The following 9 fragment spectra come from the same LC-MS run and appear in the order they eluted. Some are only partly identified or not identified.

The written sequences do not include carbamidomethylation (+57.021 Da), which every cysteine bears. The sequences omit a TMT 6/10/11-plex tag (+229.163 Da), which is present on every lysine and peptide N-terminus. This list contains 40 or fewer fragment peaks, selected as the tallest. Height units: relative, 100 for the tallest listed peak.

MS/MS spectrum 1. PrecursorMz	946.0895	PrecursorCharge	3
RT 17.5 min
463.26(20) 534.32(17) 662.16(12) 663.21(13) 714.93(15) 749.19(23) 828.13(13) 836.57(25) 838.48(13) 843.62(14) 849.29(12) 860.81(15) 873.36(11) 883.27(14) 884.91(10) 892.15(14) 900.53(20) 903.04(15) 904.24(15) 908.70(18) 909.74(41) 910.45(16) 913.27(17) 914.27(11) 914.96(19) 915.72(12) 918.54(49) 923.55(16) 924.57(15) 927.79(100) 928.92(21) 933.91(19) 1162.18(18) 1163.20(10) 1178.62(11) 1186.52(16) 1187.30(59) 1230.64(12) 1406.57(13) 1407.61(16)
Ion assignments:
  463.26 y2 +SK
  534.32 y3 +A
  662.16 y4 +Q
  749.19 y5 +S
  873.36 y14++
  923.55 y15++ +T
  1406.57 b11
  1187.30 b20++
  1230.64 b21++ +S
Candidate sequences:
#1 SQNSQESTADESEDDM(+15.99)SSQASK with an M+1 precursor, probability 90%
Bond coverage: 8 of 21

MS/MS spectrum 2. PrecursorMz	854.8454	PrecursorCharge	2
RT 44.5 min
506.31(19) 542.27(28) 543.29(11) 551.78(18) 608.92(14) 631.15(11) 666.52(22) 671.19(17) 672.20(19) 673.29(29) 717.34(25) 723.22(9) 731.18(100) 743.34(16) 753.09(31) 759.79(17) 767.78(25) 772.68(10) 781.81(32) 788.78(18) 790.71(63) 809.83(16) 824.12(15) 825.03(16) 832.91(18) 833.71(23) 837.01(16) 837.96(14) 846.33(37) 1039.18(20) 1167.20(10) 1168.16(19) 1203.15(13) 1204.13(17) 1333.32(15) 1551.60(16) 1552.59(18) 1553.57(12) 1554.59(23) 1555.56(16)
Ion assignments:
  542.27 y5
  671.19 y6 +E
  506.31 b2 +FE
  666.52 b3 +C
  723.22 b4 +G
  846.33 prec-H2O++
  543.29 y5 M+1
Candidate sequences:
#1 FECGEGEEAAETE and a sodium ion in place of a proton (+21.982 Da), position not fixed by the fragments, probability 40%
#2 something else, probability 60%

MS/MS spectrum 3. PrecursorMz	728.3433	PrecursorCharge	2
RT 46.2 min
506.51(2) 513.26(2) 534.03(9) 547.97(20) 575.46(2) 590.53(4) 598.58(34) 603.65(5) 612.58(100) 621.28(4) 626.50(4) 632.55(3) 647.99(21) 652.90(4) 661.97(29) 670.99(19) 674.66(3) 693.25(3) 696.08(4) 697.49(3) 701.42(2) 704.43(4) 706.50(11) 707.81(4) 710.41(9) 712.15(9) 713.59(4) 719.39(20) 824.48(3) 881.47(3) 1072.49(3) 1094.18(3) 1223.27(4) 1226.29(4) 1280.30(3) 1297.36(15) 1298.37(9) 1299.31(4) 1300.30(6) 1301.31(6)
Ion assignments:
  513.26 y4
  824.48 y7 +PTI
  881.47 y8 +G
  575.46 b5
  1072.49 b10
  701.42 a7
  719.39 prec-H2O++
Candidate sequences:
#1 GGSGSGPTIEEVD and a sodium ion in place of a proton (+21.982 Da), position not fixed by the fragments, probability 40%
#2 something else, probability 60%

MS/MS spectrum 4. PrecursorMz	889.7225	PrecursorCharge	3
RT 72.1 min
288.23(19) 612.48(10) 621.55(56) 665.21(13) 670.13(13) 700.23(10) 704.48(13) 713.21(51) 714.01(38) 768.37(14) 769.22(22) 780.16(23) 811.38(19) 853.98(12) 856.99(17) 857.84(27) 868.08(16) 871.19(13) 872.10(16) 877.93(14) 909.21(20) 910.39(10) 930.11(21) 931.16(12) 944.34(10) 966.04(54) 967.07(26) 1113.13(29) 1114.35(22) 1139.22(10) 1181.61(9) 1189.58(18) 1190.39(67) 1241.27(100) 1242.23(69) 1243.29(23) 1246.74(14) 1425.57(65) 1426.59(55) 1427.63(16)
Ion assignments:
  288.23 y2 +IR
  700.23 y5 +CHD
  930.11 y7 +TE
  1241.27 y10 +PTL
  621.55 y10++
  1425.57 y12 +PS
  713.21 y12++
  944.34 y16++
  1139.22 y19++ +DCD
  780.16 b4
  909.21 b5 +E
  966.04 b6 +G
  1113.13 b7 +F
  670.13 b9++ +Q(+0.98)P
  1190.39 b18++
  1246.74 b19++ +I
  665.21 b3 or y11++
  910.39 b5 M+1
  931.16 y7 M+1
  967.07 b6 M+1
  1426.59 y12 M+1
Candidate sequences:
#1 CDCDEGFQ(+0.98)PSPTLTECHDIR, probability 60%
#2 CDCDEGFQPSPTLTECHDIR with an M+1 precursor, probability 30%
The 1 Da shift has two readings: isotope or deamidation.

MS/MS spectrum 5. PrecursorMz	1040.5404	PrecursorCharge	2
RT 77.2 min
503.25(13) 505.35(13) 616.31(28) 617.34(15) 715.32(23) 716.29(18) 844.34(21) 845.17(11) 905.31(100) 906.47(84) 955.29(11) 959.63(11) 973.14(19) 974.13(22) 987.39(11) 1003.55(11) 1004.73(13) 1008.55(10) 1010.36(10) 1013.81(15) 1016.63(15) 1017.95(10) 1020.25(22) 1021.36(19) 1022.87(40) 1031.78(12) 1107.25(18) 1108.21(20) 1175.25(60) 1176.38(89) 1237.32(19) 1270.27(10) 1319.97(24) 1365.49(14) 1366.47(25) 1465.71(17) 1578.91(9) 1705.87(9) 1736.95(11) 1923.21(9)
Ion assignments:
  505.35 y2 +EK
  905.31 y6
  1020.25 y7 +N(+0.98)
  1107.25 y8 +S
  1365.49 y10 +EE
  503.25 b3 +DSA
  616.31 b4 +L
  715.32 b5 +V
  844.34 b6 +E
  973.14 b7 +E
  1175.25 b9 +SN(+0.98)
  955.29 b7-H2O
  617.34 b4 M+1
  845.17 b6 M+1
Candidate sequences:
#1 DSALVEESN(+0.98)GTLEEK, probability 95%
Bond coverage: 8 of 14

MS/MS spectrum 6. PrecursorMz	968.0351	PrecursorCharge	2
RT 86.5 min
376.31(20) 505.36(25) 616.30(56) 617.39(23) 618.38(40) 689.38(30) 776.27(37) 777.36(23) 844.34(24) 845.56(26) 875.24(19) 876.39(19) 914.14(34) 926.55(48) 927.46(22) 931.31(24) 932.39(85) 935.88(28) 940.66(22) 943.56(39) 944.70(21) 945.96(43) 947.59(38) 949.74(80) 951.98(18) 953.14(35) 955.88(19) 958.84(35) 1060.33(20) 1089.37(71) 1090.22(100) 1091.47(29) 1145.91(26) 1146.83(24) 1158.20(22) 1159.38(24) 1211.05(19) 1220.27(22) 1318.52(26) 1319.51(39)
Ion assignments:
  376.31 y1 +K
  618.38 y3 +QN
  689.38 y4 +A
  776.27 y5 +S
  875.24 y6 +V
  1090.22 y8 +SQ
  1318.52 y10 +VE
  616.30 b4
  844.34 b6 +VE
  931.31 b7 +S
  958.84 prec-H2O++
  617.39 b4 M+1
  777.36 y5 M+1
Candidate sequences:
#1 SLADVESQVSAQNK with an M+1 precursor, probability 98%
Bond coverage: 8 of 13

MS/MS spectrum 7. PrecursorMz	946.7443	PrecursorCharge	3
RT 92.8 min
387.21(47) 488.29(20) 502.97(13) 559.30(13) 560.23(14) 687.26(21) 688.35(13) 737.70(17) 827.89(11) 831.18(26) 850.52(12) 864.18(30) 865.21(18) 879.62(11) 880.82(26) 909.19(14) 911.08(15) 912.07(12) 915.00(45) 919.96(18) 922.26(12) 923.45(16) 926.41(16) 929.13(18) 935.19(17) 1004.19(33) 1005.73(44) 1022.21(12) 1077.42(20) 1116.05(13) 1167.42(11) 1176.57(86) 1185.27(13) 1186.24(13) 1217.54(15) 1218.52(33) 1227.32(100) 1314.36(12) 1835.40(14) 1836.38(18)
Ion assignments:
  387.21 y3 +PDR
  488.29 y4 +T
  559.30 y5 +A
  687.26 y6 +Q
  850.52 y7 +Y
  1004.19 y9 +PG
  502.97 y9++
  864.18 b5
  1022.21 b7 +GT
  1185.27 b8 +Y
  1217.54 b19-H2O++
  909.19 y15++ or b13-H2O++
  865.21 b5 M+1
Candidate sequences:
#1 CVN(+0.98)M(+15.99)IGTYQCSCNPGYQATPDR, probability 50%
#2 CVNM(+15.99)IGTYQCSCN(+0.98)PGYQATPDR, probability 20%
#3 CVNM(+15.99)IGTYQCSCNPGYQ(+0.98)ATPDR, probability 5%
#4 something else, probability 25%
These differ only in where the modification sits.

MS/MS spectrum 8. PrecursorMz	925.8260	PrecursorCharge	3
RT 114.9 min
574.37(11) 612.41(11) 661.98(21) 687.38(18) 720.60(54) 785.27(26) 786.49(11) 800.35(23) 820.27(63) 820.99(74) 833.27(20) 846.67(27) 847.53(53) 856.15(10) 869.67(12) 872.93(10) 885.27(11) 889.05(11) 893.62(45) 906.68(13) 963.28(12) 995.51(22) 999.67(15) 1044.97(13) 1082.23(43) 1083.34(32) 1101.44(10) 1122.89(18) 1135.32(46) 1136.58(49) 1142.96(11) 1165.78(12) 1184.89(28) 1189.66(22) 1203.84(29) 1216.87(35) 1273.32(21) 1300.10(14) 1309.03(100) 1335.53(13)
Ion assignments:
  785.27 y8
  1082.23 y11 +PAE
  720.60 y12++ +K
  820.27 y14++ +AE
  906.68 y16++ +GD
  1044.97 y18++ +LY
  1101.44 y19++ +L
  1136.58 y20++ +A
  1216.87 y21++ +C
  574.37 b3 +LCA
  687.38 b4 +L
  800.35 b5 +L
  963.28 b6 +Y
  1135.32 b8 +GD
  1335.53 b10 +AE
  846.67 b11++ +K
  995.51 b14++ +PAE
  1203.84 b19++
  1083.34 y11 M+1
Candidate sequences:
#1 LCALLYGDAEKPAESGGSQPPR with an M+1 precursor, probability 99%
Bond coverage: 11 of 21

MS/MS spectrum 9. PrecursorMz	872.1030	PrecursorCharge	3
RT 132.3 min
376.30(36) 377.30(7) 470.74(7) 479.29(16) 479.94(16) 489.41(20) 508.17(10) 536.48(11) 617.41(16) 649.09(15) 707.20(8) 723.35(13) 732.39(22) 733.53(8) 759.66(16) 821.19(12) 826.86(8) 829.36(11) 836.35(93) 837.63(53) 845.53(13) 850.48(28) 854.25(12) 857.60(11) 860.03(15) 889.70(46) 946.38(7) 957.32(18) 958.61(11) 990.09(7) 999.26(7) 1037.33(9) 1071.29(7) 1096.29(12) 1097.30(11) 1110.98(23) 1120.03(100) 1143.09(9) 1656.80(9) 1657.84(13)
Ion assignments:
  376.30 y1 +K
  489.41 y2 +L
  617.41 y3 +Q
  732.39 y4 +D
  957.32 y6 +PQ
  479.29 y6++
  508.17 y7++ +G
  1071.29 y8 +G
  536.48 y8++
  759.66 y12++
  889.70 y14++ +PY
  946.38 y15++ +L
  1110.98 y18++ +GCI
  723.35 b4
  836.35 b5 +L
  1096.29 b7 +PY
  1656.80 b13
  829.36 b13++
  999.26 b16++ +PQD
  990.09 b16-H2O++
  377.30 y1 M+1
  733.53 y4 M+1
Candidate sequences:
#1 YGCILPYSDEDGGPQDQLK with an M+1 precursor, probability 98%
Bond coverage: 11 of 18

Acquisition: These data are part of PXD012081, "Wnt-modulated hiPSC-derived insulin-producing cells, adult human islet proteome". Derived from Homo sapiens. Recorded for this sample: run type: fraction series; material: hiPSC-derived pancreatic endocrine cells and adult pancreatic islets (mixed in TMT pool); extract: basic pH reversed-phase peptide fraction. Enzymatic digestion was performed using trypsin. The instrument in this experiment was Orbitrap Fusion; ions were fragmented by CID. Fragment masses are of low resolution, good to about 0.5 m/z.